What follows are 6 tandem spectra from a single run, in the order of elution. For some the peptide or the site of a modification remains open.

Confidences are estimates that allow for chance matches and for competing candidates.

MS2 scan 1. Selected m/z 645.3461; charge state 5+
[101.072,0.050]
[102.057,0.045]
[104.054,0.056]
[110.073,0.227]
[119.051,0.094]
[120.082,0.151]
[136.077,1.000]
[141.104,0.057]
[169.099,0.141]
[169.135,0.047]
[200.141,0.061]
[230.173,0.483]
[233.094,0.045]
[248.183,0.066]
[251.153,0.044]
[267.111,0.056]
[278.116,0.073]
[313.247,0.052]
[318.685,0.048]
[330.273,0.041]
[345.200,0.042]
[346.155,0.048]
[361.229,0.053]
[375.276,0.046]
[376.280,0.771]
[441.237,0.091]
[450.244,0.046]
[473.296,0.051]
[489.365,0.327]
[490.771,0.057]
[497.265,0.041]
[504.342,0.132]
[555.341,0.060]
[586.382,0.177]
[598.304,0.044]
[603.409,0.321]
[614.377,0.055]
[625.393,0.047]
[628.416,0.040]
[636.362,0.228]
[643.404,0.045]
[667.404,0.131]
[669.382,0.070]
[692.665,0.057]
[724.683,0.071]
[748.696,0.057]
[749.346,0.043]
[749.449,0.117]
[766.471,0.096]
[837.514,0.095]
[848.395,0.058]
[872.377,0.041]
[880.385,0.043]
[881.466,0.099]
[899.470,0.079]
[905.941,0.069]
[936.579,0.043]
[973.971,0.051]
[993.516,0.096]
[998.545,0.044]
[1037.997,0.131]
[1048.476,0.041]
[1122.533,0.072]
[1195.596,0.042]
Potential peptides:
1) YDK[+229.1629]IEDMAMMTHLHEP[+15.9949]GVLYNLK[+229.1629] | moderate
Fragment matches:
[101.072,0.050] "?"
[102.057,0.045] "immonium E"
[104.054,0.056] "immonium M"
[110.073,0.227] "immonium H"
[119.051,0.094] "?"
[120.082,0.151] "?"
[136.077,1.000] "immonium Y"
[141.104,0.057] "?"
[169.099,0.141] "?"
[169.135,0.047] "?"
[200.141,0.061] "?"
[230.173,0.483] "tag ion"
[233.094,0.045] "?"
[248.183,0.066] "?"
[251.153,0.044] "HL internal"
[267.111,0.056] "HE internal"
[278.116,0.073] "YN internal"
[313.247,0.052] "?"
[318.685,0.048] "b3²⁺"
[330.273,0.041] "?"
[345.200,0.042] "?"
[346.155,0.048] "?"
[361.229,0.053] "?"
[375.276,0.046] "?"
[376.280,0.771] "y1"
[441.237,0.091] "?"
[450.244,0.046] "?"
[473.296,0.051] "DK[+229.1629] internal"
[489.365,0.327] "y2"
[490.771,0.057] "?"
[497.265,0.041] "b6²⁺"
[504.342,0.132] "?"
[555.341,0.060] "?"
[586.382,0.177] "y3-NH3"
[598.304,0.044] "b8²⁺"
[603.409,0.321] "y3"
[614.377,0.055] "?"
[625.393,0.047] "?"
[628.416,0.040] "?"
[636.362,0.228] "b3"
[643.404,0.045] "?"
[667.404,0.131] "?"
[669.382,0.070] "?"
[692.665,0.057] "?"
[724.683,0.071] "?"
[748.696,0.057] "?"
[749.346,0.043] "?"
[749.449,0.117] "b4"
[766.471,0.096] "y4"
[837.514,0.095] "?"
[848.395,0.058] "b12²⁺"
[872.377,0.041] "?"
[880.385,0.043] "?"
[881.466,0.099] "?"
[899.470,0.079] "?"
[905.941,0.069] "?"
[936.579,0.043] "?"
[973.971,0.051] "?"
[993.516,0.096] "b6"
[998.545,0.044] "?"
[1037.997,0.131] "b15²⁺"
[1048.476,0.041] "?"
[1122.533,0.072] "?"
[1195.596,0.042] "b8"

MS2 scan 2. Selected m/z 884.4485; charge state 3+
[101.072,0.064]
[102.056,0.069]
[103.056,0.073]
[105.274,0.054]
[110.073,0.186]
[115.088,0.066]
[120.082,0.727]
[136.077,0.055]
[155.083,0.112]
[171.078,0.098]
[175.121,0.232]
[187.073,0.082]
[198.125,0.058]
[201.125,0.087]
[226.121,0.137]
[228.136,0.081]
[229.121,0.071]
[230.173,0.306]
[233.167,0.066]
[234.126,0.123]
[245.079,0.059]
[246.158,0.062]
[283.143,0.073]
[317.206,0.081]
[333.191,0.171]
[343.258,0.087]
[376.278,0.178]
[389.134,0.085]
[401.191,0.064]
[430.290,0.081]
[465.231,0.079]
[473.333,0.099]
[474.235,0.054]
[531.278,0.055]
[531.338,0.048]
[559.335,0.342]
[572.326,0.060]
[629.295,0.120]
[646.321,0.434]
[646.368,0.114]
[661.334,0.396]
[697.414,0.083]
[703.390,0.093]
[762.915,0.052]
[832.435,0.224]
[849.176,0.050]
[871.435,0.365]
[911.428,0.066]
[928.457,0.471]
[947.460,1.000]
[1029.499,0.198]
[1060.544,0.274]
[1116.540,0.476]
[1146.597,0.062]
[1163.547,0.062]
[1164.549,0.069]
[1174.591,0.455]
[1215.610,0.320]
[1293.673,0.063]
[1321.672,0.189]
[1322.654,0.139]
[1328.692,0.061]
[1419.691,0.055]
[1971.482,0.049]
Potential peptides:
1) [+229.1629]-SLESGEDLNFIVSTGPQPSESAR via the M+2 peak | high
Fragment matches:
[101.072,0.064] "immonium Q"
[102.056,0.069] "immonium E"
[103.056,0.073] "?"
[105.274,0.054] "?"
[110.073,0.186] "?"
[115.088,0.066] "?"
[120.082,0.727] "immonium F"
[136.077,0.055] "?"
[155.083,0.112] "GP internal"
[171.078,0.098] "?"
[175.121,0.232] "y1"
[187.073,0.082] "GE internal"
[198.125,0.058] "PQ-CO internal"
[201.125,0.087] "DL-CO internal"
[226.121,0.137] "PQ internal"
[228.136,0.081] "LN internal"
[229.121,0.071] "DL internal"
[230.173,0.306] "tag ion"
[233.167,0.066] "?"
[234.126,0.123] "?"
[245.079,0.059] "ED internal"
[246.158,0.062] "y2"
[283.143,0.073] "GPQ internal"
[317.206,0.081] "b1"
[333.191,0.171] "y3"
[343.258,0.087] "?"
[376.278,0.178] "?"
[389.134,0.085] "SGED internal"
[401.191,0.064] "?"
[430.290,0.081] "b2"
[465.231,0.079] "?"
[473.333,0.099] "?"
[474.235,0.054] "?"
[531.278,0.055] "?"
[531.338,0.048] "a3"
[559.335,0.342] "b3"
[572.326,0.060] "?"
[629.295,0.120] "y6-NH3"
[646.321,0.434] "y6"
[646.368,0.114] "b4"
[661.334,0.396] "?"
[697.414,0.083] "?"
[703.390,0.093] "b5"
[762.915,0.052] "?"
[832.435,0.224] "b6"
[849.176,0.050] "?"
[871.435,0.365] "y8"
[911.428,0.066] "y9-NH3"
[928.457,0.471] "y9"
[947.460,1.000] "b7"
[1029.499,0.198] "y10"
[1060.544,0.274] "b8"
[1116.540,0.476] "y11"
[1146.597,0.062] "a9"
[1163.547,0.062] "?"
[1164.549,0.069] "?"
[1174.591,0.455] "b9"
[1215.610,0.320] "y12"
[1293.673,0.063] "a10"
[1321.672,0.189] "b10"
[1322.654,0.139] "?"
[1328.692,0.061] "y13"
[1419.691,0.055] "?"
[1971.482,0.049] "?"

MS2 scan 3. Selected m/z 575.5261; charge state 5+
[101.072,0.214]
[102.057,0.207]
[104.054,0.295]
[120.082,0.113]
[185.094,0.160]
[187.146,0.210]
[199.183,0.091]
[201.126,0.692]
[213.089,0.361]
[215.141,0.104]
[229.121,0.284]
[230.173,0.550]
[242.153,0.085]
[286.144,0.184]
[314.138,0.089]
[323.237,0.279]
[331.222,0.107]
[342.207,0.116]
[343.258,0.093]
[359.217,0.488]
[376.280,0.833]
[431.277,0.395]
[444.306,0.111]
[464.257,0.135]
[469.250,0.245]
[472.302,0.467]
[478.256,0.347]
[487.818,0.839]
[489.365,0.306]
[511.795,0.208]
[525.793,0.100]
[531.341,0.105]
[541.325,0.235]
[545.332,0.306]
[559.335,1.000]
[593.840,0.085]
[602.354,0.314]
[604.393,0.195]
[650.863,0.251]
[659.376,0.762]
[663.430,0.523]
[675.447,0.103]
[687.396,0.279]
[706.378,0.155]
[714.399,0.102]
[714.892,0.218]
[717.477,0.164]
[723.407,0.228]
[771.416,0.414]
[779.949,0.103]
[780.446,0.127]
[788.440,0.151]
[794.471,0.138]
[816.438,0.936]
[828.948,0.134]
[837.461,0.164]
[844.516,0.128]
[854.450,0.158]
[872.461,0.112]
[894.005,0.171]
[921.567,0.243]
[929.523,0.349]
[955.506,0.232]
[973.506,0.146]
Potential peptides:
1) [+229.1629]-EISPDTTLLDLQNNDISELRK[+229.1629] via the M+1 peak | very high
Fragment matches:
[101.072,0.214] "immonium Q"
[102.057,0.207] "immonium E"
[104.054,0.295] "?"
[120.082,0.113] "?"
[185.094,0.160] "SP internal"
[187.146,0.210] "TL-CO internal"
[199.183,0.091] "?"
[201.126,0.692] "IS internal"
[213.089,0.361] "PD internal"
[215.141,0.104] "TL internal"
[229.121,0.284] "LD internal"
[230.173,0.550] "tag ion"
[242.153,0.085] "LQ internal"
[286.144,0.184] "?"
[314.138,0.089] "PDT internal"
[323.237,0.279] "y3²⁺"
[331.222,0.107] "a1"
[342.207,0.116] "LLD internal"
[343.258,0.093] "?"
[359.217,0.488] "b1"
[376.280,0.833] "y1"
[431.277,0.395] "y5²⁺"
[444.306,0.111] "a2"
[464.257,0.135] "?"
[469.250,0.245] "?"
[472.302,0.467] "b2"
[478.256,0.347] "?"
[487.818,0.839] "y6²⁺"
[489.365,0.306] "?"
[511.795,0.208] "?"
[525.793,0.100] "?"
[531.341,0.105] "a3"
[541.325,0.235] "b3-H2O"
[545.332,0.306] "y7²⁺"
[559.335,1.000] "b3"
[593.840,0.085] "y8-NH3²⁺"
[602.354,0.314] "y8²⁺"
[604.393,0.195] "?"
[650.863,0.251] "y9-NH3²⁺"
[659.376,0.762] "y9²⁺"
[663.430,0.523] "?"
[675.447,0.103] "?"
[687.396,0.279] "?"
[706.378,0.155] "?"
[714.399,0.102] "y10-H2O²⁺"
[714.892,0.218] "y10-NH3²⁺"
[717.477,0.164] "?"
[723.407,0.228] "y10²⁺"
[771.416,0.414] "b5"
[779.949,0.103] "y11²⁺"
[780.446,0.127] "y11²⁺ 13C"
[788.440,0.151] "?"
[794.471,0.138] "?"
[816.438,0.936] "?"
[828.948,0.134] "y12-NH3²⁺"
[837.461,0.164] "y12²⁺"
[844.516,0.128] "y5-NH3"
[854.450,0.158] "b6-H2O"
[872.461,0.112] "b6"
[894.005,0.171] "y13²⁺"
[921.567,0.243] "?"
[929.523,0.349] "?"
[955.506,0.232] "b7-H2O"
[973.506,0.146] "b7"

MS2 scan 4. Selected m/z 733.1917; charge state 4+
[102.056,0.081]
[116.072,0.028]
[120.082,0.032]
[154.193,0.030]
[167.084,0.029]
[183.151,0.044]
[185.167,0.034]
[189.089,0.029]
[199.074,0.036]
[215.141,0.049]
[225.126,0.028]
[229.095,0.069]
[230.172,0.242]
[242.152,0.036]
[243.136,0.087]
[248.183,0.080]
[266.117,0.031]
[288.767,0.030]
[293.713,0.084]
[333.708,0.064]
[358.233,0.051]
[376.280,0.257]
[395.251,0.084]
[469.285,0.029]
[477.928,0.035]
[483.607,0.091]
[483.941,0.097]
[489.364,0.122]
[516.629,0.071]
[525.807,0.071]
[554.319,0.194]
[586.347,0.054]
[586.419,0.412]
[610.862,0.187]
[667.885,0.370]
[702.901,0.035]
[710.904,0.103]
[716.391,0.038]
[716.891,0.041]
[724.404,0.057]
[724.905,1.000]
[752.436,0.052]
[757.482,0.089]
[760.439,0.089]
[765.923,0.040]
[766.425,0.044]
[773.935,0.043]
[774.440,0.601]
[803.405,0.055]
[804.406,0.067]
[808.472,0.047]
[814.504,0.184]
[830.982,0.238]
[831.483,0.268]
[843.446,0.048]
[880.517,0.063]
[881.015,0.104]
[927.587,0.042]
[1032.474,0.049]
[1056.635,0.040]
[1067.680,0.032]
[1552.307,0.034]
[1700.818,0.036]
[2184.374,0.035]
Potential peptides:
1) [+229.1629]-K[+229.1629]SDFNGLNNVLVIELGGNPLK[+229.1629] via the M+1 peak | very high
Fragment matches:
[102.056,0.081] "immonium E"
[116.072,0.028] "?"
[120.082,0.032] "immonium F"
[154.193,0.030] "?"
[167.084,0.029] "?"
[183.151,0.044] "?"
[185.167,0.034] "?"
[189.089,0.029] "?"
[199.074,0.036] "?"
[215.141,0.049] "IE-CO internal"
[225.126,0.028] "IE-H2O internal"
[229.095,0.069] "NN internal"
[230.172,0.242] "tag ion"
[242.152,0.036] "?"
[243.136,0.087] "IE internal"
[248.183,0.080] "?"
[266.117,0.031] "?"
[288.767,0.030] "?"
[293.713,0.084] "y3²⁺"
[333.708,0.064] "?"
[358.233,0.051] "?"
[376.280,0.257] "y1"
[395.251,0.084] "b3²⁺"
[469.285,0.029] "?"
[477.928,0.035] "?"
[483.607,0.091] "?"
[483.941,0.097] "?"
[489.364,0.122] "y2"
[516.629,0.071] "?"
[525.807,0.071] "b5²⁺"
[554.319,0.194] "b6²⁺"
[586.347,0.054] "?"
[586.419,0.412] "y3"
[610.862,0.187] "b7²⁺"
[667.885,0.370] "b8²⁺"
[702.901,0.035] "?"
[710.904,0.103] "?"
[716.391,0.038] "b9-NH3²⁺"
[716.891,0.041] "b9-NH3²⁺ 13C"
[724.404,0.057] "?"
[724.905,1.000] "b9²⁺"
[752.436,0.052] "?"
[757.482,0.089] "y5"
[760.439,0.089] "?"
[765.923,0.040] "b10-NH3²⁺"
[766.425,0.044] "b10-NH3²⁺ 13C"
[773.935,0.043] "?"
[774.440,0.601] "b10²⁺"
[803.405,0.055] "?"
[804.406,0.067] "?"
[808.472,0.047] "?"
[814.504,0.184] "y6"
[830.982,0.238] "b11²⁺"
[831.483,0.268] "b11²⁺ 13C"
[843.446,0.048] "?"
[880.517,0.063] "b12²⁺"
[881.015,0.104] "b12²⁺ 13C"
[927.587,0.042] "y7"
[1032.474,0.049] "?"
[1056.635,0.040] "y8"
[1067.680,0.032] "?"
[1552.307,0.034] "?"
[1700.818,0.036] "?"
[2184.374,0.035] "?"

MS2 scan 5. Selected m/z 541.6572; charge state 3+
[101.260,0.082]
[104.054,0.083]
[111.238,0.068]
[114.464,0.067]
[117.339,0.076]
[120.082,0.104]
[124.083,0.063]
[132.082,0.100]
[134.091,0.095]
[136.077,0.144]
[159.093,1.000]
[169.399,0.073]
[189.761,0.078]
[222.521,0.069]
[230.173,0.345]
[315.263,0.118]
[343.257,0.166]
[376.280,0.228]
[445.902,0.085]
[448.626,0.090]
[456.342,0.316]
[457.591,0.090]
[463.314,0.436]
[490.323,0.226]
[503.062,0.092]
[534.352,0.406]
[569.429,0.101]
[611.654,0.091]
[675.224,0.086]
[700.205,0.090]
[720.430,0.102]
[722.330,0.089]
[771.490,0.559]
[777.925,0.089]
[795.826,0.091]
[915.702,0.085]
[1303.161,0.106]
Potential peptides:
1) [+229.1629]-LLLSDMWASK[+229.1629] via the M+1 peak | very high
Fragment matches:
[101.260,0.082] "?"
[104.054,0.083] "immonium M"
[111.238,0.068] "?"
[114.464,0.067] "?"
[117.339,0.076] "?"
[120.082,0.104] "?"
[124.083,0.063] "?"
[132.082,0.100] "?"
[134.091,0.095] "?"
[136.077,0.144] "?"
[159.093,1.000] "immonium W"
[169.399,0.073] "?"
[189.761,0.078] "?"
[222.521,0.069] "?"
[230.173,0.345] "tag ion"
[315.263,0.118] "a1"
[343.257,0.166] "b1"
[376.280,0.228] "y1"
[445.902,0.085] "?"
[448.626,0.090] "?"
[456.342,0.316] "b2"
[457.591,0.090] "?"
[463.314,0.436] "y2"
[490.323,0.226] "?"
[503.062,0.092] "?"
[534.352,0.406] "y3"
[569.429,0.101] "b3"
[611.654,0.091] "?"
[675.224,0.086] "?"
[700.205,0.090] "?"
[720.430,0.102] "y4"
[722.330,0.089] "?"
[771.490,0.559] "b5"
[777.925,0.089] "?"
[795.826,0.091] "?"
[915.702,0.085] "?"
[1303.161,0.106] "?"

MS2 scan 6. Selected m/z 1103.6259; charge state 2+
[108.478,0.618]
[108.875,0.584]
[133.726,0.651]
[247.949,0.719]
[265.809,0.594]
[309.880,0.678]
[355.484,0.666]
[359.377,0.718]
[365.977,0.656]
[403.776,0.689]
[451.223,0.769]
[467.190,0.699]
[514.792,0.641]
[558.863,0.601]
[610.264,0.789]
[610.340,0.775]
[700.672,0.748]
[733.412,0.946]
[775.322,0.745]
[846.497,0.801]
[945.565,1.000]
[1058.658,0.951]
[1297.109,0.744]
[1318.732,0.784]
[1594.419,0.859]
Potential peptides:
1) [+229.1629]-GFLEGLVLPFSGAASAQGVR via the M+1 peak | low
Fragment matches:
[108.478,0.618] "?"
[108.875,0.584] "?"
[133.726,0.651] "?"
[247.949,0.719] "?"
[265.809,0.594] "?"
[309.880,0.678] "?"
[355.484,0.666] "?"
[359.377,0.718] "?"
[365.977,0.656] "?"
[403.776,0.689] "?"
[451.223,0.769] "?"
[467.190,0.699] "?"
[514.792,0.641] "?"
[558.863,0.601] "?"
[610.264,0.789] "?"
[610.340,0.775] "?"
[700.672,0.748] "?"
[733.412,0.946] "b5"
[775.322,0.745] "?"
[846.497,0.801] "b6"
[945.565,1.000] "b7"
[1058.658,0.951] "b8"
[1297.109,0.744] "?"
[1318.732,0.784] "?"
[1594.419,0.859] "?"

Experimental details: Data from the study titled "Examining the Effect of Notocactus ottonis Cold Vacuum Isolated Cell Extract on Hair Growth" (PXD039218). The digestion used trypsin. Spectra were recorded on Q Exactive using HCD fragmentation.